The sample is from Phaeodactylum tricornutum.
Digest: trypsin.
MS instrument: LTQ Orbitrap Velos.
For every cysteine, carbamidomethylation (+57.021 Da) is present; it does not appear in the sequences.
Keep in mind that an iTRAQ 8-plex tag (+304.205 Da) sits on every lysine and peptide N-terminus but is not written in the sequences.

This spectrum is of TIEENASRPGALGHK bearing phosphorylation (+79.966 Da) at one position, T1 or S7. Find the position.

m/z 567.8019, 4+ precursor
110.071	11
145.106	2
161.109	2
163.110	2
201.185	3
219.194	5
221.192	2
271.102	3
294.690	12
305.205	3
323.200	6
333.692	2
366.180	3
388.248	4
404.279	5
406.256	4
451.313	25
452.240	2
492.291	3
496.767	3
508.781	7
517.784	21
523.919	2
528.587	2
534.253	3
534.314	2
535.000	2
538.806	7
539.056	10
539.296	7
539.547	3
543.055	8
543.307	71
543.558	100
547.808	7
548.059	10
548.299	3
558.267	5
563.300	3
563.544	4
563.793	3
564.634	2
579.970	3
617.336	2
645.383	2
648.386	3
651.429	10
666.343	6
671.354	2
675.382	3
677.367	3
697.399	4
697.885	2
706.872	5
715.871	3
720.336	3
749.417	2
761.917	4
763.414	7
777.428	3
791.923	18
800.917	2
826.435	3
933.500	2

The peptide is TIEENAS[Phospho]RPGALGHK, with the modification on S7. Evidence: b1 at 406.256, b3 at 648.386 and b4 at 777.428. Fits S7. Does not fit T1.

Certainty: very strong, 99%
Fragment ions: 110.071 (imm(H)); 294.690 (y2²⁺); 323.200 (y3²⁺); 406.256 (b1); 451.313 (y1); 492.291 (y7²⁺); 543.307 (p-H3PO4⁴⁺); 543.558 (p-H3PO4⁴⁺ M+1); 563.300 (p-H2O⁴⁺); 563.544 (p-NH3⁴⁺); 563.793 (p-NH3⁴⁺ M+1); 645.383 (y3); 648.386 (b3); 671.354 (b10-H3PO4²⁺); 697.399 (y11-H3PO4²⁺); 706.872 (b11-H3PO4²⁺); 720.336 (b10²⁺); 761.917 (y12-H3PO4²⁺); 763.414 (b12-H3PO4²⁺); 777.428 (b4); 791.923 (b13-H3PO4²⁺); 826.435 (y13-H3PO4²⁺)